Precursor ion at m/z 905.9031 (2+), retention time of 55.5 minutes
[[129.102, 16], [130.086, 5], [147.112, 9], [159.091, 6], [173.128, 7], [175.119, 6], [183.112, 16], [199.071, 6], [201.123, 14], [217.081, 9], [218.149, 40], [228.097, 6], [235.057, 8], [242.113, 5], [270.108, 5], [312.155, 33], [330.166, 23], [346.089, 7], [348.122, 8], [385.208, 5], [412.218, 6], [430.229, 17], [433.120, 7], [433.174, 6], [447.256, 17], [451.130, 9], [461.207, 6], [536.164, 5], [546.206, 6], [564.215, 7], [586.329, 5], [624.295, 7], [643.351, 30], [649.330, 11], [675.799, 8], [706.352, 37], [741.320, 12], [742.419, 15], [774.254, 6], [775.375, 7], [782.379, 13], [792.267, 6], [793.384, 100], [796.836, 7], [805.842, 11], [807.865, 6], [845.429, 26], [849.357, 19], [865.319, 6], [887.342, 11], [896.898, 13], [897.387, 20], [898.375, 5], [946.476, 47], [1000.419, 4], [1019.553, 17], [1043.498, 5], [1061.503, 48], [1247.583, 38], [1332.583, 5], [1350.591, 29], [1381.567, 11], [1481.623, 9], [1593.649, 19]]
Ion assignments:
ion	m/z
y1-H2O	129.102
y1-NH3	130.086
y1	147.112
imm(W)	159.091
a2	173.128
b2-H2O	183.112
int SE-H2O	199.071
b2	201.123
int SE	217.081
y2	218.149
int MC	235.057
b3-H2O	312.155
b3	330.166
int SEM	348.122
y4-H2O	412.218
y4	430.229
int SEMC	451.130
b4	461.207
int MCWD	536.164
b5-H2O	546.206
b5	564.215
y5	586.329
y11++	624.295
y6	643.351
y12++	675.799
y13++	741.320
y7	742.419
y14-H2O++	796.836
y14++	805.842
y8	845.429
y15++	849.357
b7	865.319
prec-H2O++	896.898
prec-NH3++	897.387
y9	946.476
y10-H2O	1043.498
y10	1061.503
y11	1247.583
y12-H2O	1332.583
y12	1350.591
b12	1381.567
y13	1481.623
b14	1593.649
Possible peptides:
  LSEMCWDTCVGRPDAK 99%
Calculated monoisotopic mass: 1809.7848 Da
Error: +3.8 ppm
Matched intensity: 69%
Bonds covered: 14 of 15
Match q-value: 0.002
Observed mass: 1809.792 Da
Order taken from the database: P13-D14

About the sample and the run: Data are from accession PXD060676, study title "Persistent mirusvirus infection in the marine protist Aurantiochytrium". Recorded for this sample: organism: Aurantiochytrium limacinum; strain: ATCC MYA-1381. Digest: trypsin. Note that the data were acquired on Orbitrap Fusion Lumos with HCD fragmentation.